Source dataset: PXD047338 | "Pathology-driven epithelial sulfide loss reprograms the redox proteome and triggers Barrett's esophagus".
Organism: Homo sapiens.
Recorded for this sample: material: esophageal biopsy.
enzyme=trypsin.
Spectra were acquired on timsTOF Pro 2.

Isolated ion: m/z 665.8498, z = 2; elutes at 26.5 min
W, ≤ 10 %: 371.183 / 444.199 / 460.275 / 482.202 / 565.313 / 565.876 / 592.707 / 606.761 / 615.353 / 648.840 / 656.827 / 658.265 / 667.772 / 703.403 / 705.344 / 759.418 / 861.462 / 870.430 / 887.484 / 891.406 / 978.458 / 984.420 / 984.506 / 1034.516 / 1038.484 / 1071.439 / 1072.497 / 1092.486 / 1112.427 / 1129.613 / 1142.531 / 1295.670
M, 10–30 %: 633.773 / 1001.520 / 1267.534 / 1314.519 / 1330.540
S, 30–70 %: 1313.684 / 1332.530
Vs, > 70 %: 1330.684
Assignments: 1330.684 -> p, 1001.520 -> y9, 565.313 -> y10^2, 759.418 -> y7, 887.484 -> y8, 984.506 -> y9-17, 1129.613 -> y10, 460.275 -> y4
Proposed sequence: NSKNQGIEEALK
Assignment confidence: 0.90
Molecular formula: C55H95N17O21
Matched intensity: 35%
Bonds covered: 5 of 11
Protein match: Vinculin (VCL, P18206)
Location: 217-228
Taxon: Homo sapiens
Observed mass: 1329.685 Da